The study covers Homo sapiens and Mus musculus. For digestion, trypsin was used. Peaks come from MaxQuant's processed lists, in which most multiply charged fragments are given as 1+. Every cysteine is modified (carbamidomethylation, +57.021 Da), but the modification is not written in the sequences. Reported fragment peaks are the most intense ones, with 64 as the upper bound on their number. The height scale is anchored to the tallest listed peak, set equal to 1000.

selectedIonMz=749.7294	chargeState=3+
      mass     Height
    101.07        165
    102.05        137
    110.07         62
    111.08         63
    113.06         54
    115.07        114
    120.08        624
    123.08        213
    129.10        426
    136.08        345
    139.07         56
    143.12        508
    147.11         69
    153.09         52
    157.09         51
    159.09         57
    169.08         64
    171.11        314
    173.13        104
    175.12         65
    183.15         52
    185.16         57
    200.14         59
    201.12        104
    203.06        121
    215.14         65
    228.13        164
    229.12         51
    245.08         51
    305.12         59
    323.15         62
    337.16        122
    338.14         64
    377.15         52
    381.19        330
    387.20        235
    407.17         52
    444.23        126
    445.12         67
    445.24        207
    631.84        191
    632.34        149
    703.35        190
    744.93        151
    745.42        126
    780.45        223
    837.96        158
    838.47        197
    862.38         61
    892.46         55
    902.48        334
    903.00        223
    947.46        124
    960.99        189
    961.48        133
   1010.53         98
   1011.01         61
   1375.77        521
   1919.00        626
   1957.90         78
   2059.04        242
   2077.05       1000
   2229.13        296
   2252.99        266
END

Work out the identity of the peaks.
2077.05 -> y19; 1919.00 -> y17; 1375.77 -> y12; 143.12 -> a2; 136.08 -> imm(Y); 902.48 -> y16^2; 171.11 -> b2; 2059.04 -> y19-H2O; 780.45 -> y14^2; 631.84 -> y11^2; 101.07 -> imm(Q); 228.13 -> b3; 837.96 -> y15^2; 744.93 -> y13^2; 102.05 -> imm(E); 961.48 -> y8-H2O; 745.42 -> y6; 1010.53 -> y18^2; 175.12 -> y1; 200.14 -> a3; 245.08 -> int DE

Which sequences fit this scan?
GLGTDEDAIIGILAYRNTAQR
Conf.: 0.99

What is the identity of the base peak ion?
What appears at m/z 2077.05 is y19, namely the last 19 residues (GTDEDAIIGILAYRNTAQR), charge 1+.